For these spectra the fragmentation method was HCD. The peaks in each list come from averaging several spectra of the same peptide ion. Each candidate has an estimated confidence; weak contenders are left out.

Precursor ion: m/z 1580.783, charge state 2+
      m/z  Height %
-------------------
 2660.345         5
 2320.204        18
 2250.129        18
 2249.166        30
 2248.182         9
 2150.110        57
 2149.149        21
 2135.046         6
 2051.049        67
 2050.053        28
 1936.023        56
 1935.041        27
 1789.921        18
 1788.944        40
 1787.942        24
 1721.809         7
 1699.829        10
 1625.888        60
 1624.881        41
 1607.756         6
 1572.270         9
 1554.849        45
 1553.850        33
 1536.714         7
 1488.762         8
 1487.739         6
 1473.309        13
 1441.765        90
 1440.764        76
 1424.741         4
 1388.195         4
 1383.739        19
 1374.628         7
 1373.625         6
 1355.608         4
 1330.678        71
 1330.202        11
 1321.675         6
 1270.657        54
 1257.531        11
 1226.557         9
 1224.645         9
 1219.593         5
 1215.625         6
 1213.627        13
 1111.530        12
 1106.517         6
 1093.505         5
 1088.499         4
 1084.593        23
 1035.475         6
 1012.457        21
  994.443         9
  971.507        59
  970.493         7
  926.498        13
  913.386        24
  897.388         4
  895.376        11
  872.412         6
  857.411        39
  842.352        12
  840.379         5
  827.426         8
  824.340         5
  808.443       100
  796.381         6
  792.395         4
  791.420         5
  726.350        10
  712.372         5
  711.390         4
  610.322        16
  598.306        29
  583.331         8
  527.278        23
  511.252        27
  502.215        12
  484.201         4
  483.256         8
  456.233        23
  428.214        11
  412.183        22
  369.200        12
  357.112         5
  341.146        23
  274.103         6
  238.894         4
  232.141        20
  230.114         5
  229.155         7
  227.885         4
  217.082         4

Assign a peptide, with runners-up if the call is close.
* TDGLDPDQAVVDFYALGLGEIYPIAASHGR: 99%

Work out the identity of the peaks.
232.141 is y2 | 369.200 is y3 | 456.233 is y4 | 598.306 is y6 | 711.390 is y7 | 808.443 is y8 | 971.507 is y9 | 1084.593 is y10 | 1213.627 is y11 | 1270.657 is y12 | 1383.739 is y13 | 1440.764 is y14 | 1553.850 is y15 | 1624.881 is y16 | 1787.942 is y17 | 2050.053 is y19 | 2248.182 is y21 | 217.082 is b2 | 274.103 is b3 | 502.215 is b5 | 842.352 is b8 | 913.386 is b9 | 1012.457 is b10 | 1111.530 is b11 | 1226.557 is b12 | 1373.625 is b13 | 791.420 is y8-NH3 | 1215.625 is y23-NH3²⁺ | 1321.675 is y25-NH3²⁺ | 484.201 is b5-H2O | 824.340 is b8-H2O | 895.376 is b9-H2O | 994.443 is b10-H2O | 1355.608 is b13-H2O | 1572.270 is parent-NH3²⁺ | 230.114 is AAS internal | 341.146 is PDQ internal | 412.183 is PDQA internal | 511.252 is PDQAV internal | 610.322 is PDQAVV internal | 1374.628 is b13+i | 1441.765 is y14+i | 1554.849 is y15+i | 1625.888 is y16+i | 1788.944 is y17+i | 1789.921 is y17+2i | 2051.049 is y19+i